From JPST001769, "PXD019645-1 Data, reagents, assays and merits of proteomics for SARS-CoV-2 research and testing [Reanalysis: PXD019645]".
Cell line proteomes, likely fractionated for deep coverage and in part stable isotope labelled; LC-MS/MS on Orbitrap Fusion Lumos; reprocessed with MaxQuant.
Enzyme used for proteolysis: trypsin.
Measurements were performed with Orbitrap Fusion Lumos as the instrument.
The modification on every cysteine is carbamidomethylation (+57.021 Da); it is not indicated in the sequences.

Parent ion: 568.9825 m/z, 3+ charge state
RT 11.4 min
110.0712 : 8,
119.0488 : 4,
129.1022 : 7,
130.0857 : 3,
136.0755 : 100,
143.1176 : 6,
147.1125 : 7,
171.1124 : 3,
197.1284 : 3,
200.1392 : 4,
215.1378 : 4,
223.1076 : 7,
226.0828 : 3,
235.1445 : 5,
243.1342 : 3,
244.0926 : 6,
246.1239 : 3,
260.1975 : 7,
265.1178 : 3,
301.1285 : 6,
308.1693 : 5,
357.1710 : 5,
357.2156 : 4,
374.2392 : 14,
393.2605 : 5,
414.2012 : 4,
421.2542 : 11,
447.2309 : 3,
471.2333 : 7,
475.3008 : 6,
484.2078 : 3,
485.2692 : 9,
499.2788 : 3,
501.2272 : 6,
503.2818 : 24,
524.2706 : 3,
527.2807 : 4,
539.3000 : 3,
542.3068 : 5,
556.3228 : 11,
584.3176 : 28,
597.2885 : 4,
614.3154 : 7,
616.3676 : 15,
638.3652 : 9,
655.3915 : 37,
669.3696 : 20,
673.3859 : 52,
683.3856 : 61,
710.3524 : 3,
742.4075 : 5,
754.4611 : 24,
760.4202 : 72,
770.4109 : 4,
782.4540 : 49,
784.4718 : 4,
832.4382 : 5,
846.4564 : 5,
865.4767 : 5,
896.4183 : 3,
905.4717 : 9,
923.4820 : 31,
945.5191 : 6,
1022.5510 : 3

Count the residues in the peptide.
A total of 15 residues.

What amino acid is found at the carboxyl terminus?
The residue is lysine (K).

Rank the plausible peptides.
- LGLHYVVYSGLENIK, 0.99

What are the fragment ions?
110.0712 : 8 H immonium,
119.0488 : 4 ?,
129.1022 : 7 y1-H2O,
130.0857 : 3 y1-NH3,
136.0755 : 100 Y immonium,
143.1176 : 6 a2,
147.1125 : 7 y1,
171.1124 : 3 b2,
197.1284 : 3 ?,
200.1392 : 4 ?,
215.1378 : 4 int(LE-CO),
223.1076 : 7 ?,
226.0828 : 3 int(EN-H2O),
235.1445 : 5 ?,
243.1342 : 3 int(LE),
244.0926 : 6 int(EN),
246.1239 : 3 ?,
260.1975 : 7 y2,
265.1178 : 3 ?,
301.1285 : 6 int(HY),
308.1693 : 5 int(GLH),
357.1710 : 5 ?,
357.2156 : 4 y3-NH3,
374.2392 : 14 y3,
393.2605 : 5 a4,
414.2012 : 4 ?,
421.2542 : 11 b4,
447.2309 : 3 ?,
471.2333 : 7 int(GLHY),
475.3008 : 6 ?,
484.2078 : 3 ?,
485.2692 : 9 y4-H2O,
499.2788 : 3 ?,
501.2272 : 6 ?,
503.2818 : 24 y4,
524.2706 : 3 ?,
527.2807 : 4 ?,
539.3000 : 3 ?,
542.3068 : 5 ?,
556.3228 : 11 a5,
584.3176 : 28 b5,
597.2885 : 4 ?,
614.3154 : 7 ?,
616.3676 : 15 y5,
638.3652 : 9 ?,
655.3915 : 37 a6,
669.3696 : 20 ?,
673.3859 : 52 y6,
683.3856 : 61 b6,
710.3524 : 3 ?,
742.4075 : 5 y7-H2O,
754.4611 : 24 a7,
760.4202 : 72 y7,
770.4109 : 4 ?,
782.4540 : 49 b7,
784.4718 : 4 ?,
832.4382 : 5 ?,
846.4564 : 5 ?,
865.4767 : 5 ?,
896.4183 : 3 ?,
905.4717 : 9 y8-H2O,
923.4820 : 31 y8,
945.5191 : 6 b8,
1022.5510 : 3 y9